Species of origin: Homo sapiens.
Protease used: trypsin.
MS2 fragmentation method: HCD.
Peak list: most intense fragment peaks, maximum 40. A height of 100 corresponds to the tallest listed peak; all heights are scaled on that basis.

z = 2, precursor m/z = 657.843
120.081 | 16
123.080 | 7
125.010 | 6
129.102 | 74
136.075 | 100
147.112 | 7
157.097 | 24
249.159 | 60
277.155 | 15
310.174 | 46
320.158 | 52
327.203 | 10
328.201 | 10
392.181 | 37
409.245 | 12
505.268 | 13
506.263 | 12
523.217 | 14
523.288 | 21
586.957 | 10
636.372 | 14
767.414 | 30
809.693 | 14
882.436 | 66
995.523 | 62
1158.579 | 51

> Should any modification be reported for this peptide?
Yes. Mods: carbamylation on the N-terminus.

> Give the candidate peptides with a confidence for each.
(+43.01)-IYLDMLNVYK (firm)

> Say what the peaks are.
136.075 imm(Y); 129.102 a(1); 882.436 y(7); 995.523 y(8); 249.159 YL-CO internal; 320.158 b(2); 1158.579 y(9); 310.174 y(2); 392.181 YLD internal; 767.414 y(6); 157.097 b(1); 523.288 y(4); 277.155 YL internal; 636.372 y(5); 409.245 y(3); 506.263 y(4)-NH3; 327.203 LNV internal; 147.112 y(1)

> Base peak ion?
The signal at m/z 136.075 is annotated imm(Y): the immonium ion of tyrosine.

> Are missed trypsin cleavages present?
No, none.